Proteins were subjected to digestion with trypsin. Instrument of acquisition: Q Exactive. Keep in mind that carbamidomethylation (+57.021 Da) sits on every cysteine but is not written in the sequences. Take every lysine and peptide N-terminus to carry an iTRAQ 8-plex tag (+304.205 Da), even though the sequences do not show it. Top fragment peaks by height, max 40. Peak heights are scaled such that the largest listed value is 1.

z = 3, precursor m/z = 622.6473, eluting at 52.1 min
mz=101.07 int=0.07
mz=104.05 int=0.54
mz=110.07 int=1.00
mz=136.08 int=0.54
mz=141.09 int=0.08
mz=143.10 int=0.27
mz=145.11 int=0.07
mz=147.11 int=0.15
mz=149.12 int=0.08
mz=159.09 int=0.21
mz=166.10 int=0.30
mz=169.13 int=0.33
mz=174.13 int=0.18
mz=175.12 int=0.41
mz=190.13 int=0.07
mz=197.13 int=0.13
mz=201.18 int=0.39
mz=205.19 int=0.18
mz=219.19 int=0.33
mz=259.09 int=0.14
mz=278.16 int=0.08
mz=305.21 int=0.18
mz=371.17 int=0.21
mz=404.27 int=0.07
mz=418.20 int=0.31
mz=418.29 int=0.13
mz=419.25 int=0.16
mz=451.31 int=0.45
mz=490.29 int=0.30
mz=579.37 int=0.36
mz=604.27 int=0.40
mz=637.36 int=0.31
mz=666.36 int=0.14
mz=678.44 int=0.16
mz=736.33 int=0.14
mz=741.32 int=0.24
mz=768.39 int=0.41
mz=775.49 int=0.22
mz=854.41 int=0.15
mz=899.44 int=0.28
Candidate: NAFMMLIHADQDR [high, 99%]
Mods: only the fixed ones | Molecular formula: C73[13C]7H128N23[15N]O23S2 | Precursor mass error: -1.6 ppm | Explained intensity: 49% | Bond coverage: 10 of 12 | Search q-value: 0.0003
Peak assignments:
m/z 101.07: immonium Q
m/z 104.05: immonium M
m/z 110.07: immonium H
m/z 175.12: y1+
m/z 305.21: cleaved tag
m/z 371.17: y6++
m/z 418.20: y3+
m/z 419.25: b1+
m/z 490.29: b2+
m/z 604.27: y5+
m/z 637.36: b3+
m/z 741.32: y6+
m/z 768.39: b4+
m/z 854.41: y7+
m/z 899.44: b5+